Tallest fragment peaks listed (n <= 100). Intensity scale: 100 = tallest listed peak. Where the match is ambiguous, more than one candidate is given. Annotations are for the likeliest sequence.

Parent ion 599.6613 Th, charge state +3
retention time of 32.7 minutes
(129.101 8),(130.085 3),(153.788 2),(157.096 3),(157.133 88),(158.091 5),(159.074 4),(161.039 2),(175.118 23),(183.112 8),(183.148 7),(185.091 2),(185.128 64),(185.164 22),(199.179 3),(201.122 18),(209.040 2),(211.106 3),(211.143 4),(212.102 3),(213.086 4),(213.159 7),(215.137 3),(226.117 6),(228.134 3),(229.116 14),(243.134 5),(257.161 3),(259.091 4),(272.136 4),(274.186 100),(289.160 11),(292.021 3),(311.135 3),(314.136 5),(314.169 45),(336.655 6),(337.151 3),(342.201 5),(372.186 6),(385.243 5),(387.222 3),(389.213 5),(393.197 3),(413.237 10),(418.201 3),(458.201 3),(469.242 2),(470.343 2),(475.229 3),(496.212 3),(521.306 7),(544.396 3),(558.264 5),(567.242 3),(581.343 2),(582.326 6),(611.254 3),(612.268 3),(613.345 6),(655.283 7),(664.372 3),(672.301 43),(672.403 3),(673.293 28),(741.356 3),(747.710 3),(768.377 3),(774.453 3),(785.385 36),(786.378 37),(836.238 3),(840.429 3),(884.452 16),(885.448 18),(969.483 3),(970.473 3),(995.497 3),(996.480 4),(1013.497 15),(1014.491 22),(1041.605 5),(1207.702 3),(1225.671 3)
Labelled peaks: 544.396 is y4, 774.453 is y6, 1041.605 is y9, 521.306 is y9 2+, 1225.671 is y11, 613.345 is y11 2+, 213.159 is b2, 342.201 is b3, 129.101 is y1-H2O, 130.085 is y1-NH3, 185.164 is a2
Hits:
  LVEETPSPAVDDKLRK [90%]
Chemical formula: C78H133N21O27; Calculated mass: 1795.9680 Da; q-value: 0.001; Protein: Biotin carboxylase (accC, A0A0K2GCB2); Residues: 238-253; Protein's organism: Nitrospira moscoviensis; Observed mass: 1795.962 Da

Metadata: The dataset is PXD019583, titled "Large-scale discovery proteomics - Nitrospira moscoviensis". Organism of origin: Nitrospira moscoviensis. Recorded for this sample: run type: fraction series; strain: M-1; genome: NZ_CP011801.1; material: cells; medium: NOB mineral salts medium with nitrite; setting: membrane bioreactor, steady state; extract: soluble protein fraction, high pH reversed-phase fractionated; fraction: high pH fraction 2. Protein digestion was performed with trypsin. Instrument = Q Exactive.